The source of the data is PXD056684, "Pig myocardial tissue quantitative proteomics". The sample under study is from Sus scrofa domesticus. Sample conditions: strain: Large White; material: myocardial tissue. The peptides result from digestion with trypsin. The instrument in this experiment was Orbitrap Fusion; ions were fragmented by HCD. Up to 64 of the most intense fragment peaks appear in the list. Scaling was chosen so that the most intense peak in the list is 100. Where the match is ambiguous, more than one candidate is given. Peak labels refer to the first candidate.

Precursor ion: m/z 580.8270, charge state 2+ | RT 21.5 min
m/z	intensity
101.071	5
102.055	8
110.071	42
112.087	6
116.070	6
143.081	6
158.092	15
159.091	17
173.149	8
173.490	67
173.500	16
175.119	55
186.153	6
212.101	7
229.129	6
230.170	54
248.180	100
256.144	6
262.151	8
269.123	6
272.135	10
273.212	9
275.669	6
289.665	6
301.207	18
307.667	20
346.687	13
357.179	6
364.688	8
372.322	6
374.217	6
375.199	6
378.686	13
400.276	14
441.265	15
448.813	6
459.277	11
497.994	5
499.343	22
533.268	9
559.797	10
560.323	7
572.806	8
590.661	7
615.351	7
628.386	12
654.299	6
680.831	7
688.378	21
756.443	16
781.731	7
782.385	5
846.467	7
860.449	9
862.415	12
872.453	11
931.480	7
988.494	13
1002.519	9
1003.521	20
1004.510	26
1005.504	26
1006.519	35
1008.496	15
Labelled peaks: y1 +R 175.119, y4 +QTE 533.268, y7 +VVE 860.449, b1 +[TMT6plex]-A 301.207, b2 +V 400.276, b3 +V 499.343, b4 +E 628.386, b5 +Q 756.443, y1-NH3 158.092, a1 273.212, imm(Q) 101.071, imm(E) 102.055, imm(R-NH3) 112.087, cleaved tag 230.170
Suggested sequence: [TMT6plex]-AVVEQTER
Confidence: 0.99
Calculated monoisotopic mass: 1159.6400 Da
Mass error: -0.5 ppm
Precursor neutral mass: 1159.639 Da
Residues the ladder does not order: T6-E7
Probably mixed in: [TMT6plex]-AGTTQWNR (2+, m/z 581.81): b3 459.277, b4 560.323, b5 688.378, y7 862.415